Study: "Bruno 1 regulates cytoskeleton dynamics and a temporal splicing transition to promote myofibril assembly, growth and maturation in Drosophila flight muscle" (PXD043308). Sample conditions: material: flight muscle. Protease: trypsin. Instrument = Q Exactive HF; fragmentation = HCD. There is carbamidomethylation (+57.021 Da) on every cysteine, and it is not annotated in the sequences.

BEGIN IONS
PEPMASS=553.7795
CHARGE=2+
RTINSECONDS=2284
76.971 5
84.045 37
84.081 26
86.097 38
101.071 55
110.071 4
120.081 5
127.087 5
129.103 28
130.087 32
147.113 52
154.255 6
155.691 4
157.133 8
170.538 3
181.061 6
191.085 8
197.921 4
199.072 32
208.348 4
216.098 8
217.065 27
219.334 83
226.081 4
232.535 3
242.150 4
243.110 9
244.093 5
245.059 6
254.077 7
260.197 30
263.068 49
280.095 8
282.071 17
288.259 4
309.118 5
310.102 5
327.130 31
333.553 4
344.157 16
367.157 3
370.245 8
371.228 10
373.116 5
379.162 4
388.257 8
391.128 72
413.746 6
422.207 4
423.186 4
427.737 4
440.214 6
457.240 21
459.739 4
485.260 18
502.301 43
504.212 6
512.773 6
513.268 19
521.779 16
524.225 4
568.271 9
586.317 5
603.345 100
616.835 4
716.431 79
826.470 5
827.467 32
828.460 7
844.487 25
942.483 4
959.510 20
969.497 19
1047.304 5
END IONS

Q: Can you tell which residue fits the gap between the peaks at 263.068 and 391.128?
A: That is a gap of 128.060, so it matches glutamine (Q) (residue mass 128.059).

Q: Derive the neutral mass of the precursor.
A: Result 1105.544 Da; calc: (m/z − 1.00728) × 2.

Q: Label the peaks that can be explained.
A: [(147.113, "y1"), (260.197, "y2"), (388.257, "y3"), (502.301, "y4"), (603.345, "y5"), (716.431, "y6"), (844.487, "y7"), (959.510, "y8"), (263.068, "b2"), (391.128, "b3"), (504.212, "b4"), (129.103, "y1-H2O"), (130.087, "y1-NH3"), (370.245, "y3-H2O"), (371.228, "y3-NH3"), (586.317, "y5-NH3"), (826.470, "y7-H2O"), (827.467, "y7-NH3"), (413.746, "y7-H2O++"), (942.483, "y8-NH3"), (199.072, "b2-CH4SO"), (245.059, "b2-H2O"), (327.130, "b3-CH4SO"), (373.116, "b3-H2O"), (440.214, "b4-CH4SO"), (521.779, "prec-CH4SO++"), (216.098, "internal TN"), (242.150, "internal QL"), (243.110, "internal NQ"), (244.093, "internal DQ"), (344.157, "internal TNQ"), (457.240, "internal QLTN"), (84.045, "imm Q-NH3"), (84.081, "imm K-NH3"), (86.097, "imm L/I"), (101.071, "imm Q")]

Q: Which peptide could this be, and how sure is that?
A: M(+15.99)DQLTNQLK (firm, 99%)